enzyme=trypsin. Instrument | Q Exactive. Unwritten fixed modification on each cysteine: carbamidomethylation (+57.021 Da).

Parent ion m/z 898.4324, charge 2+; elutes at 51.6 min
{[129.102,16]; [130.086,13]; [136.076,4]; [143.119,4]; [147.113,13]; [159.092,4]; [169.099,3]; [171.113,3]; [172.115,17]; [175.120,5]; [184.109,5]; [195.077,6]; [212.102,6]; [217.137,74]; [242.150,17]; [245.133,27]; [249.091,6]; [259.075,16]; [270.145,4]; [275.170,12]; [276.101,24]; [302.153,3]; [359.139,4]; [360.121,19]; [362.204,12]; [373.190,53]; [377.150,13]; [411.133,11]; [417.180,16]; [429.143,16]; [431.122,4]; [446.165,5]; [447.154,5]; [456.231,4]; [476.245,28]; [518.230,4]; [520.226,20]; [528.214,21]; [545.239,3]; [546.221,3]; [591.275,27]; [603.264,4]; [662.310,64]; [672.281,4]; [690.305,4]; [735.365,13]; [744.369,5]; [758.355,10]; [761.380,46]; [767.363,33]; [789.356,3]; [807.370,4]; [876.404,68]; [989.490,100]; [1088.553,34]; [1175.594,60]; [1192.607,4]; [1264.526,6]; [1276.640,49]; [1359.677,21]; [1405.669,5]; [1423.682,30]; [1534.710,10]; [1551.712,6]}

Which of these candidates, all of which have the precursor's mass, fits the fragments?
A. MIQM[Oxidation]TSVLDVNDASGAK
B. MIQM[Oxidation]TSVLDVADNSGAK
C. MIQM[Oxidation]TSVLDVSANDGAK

Answer: B
Tally of matched b and y ions: 16 for A, 18 for B and 15 for C.

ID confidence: confident, 99%
Marked peaks: y1-H2O (129.10) | y1-NH3 (130.09) | internal VA-CO (143.12) | y1 (147.11) | internal VA (171.11) | a2 (217.14) | internal IQ (242.15) | b2 (245.13) | internal M[Oxidation]T (249.09) | y3 (275.17) | internal QM[Oxidation] (276.10) | internal QM[Oxidation]T-H2O (359.14) | y4 (362.20) | b3 (373.19) | internal QM[Oxidation]T (377.15) | b4-CH4SO (456.23) | y5 (476.25) | b4 (520.23) | y6 (591.28) | b5-H2O (603.26) | y7 (662.31) | b6-H2O (690.31) | y8 (761.38) | y15-H2O(2+) (767.36) | b7-H2O (789.36) | b7 (807.37) | y9 (876.40) | y10 (989.49) | y11 (1088.55) | y12 (1175.59) | y13 (1276.64) | y14-CH4SO (1359.68) | y14-H2O (1405.67) | y14 (1423.68) | y15-NH3 (1534.71) | y15 (1551.71)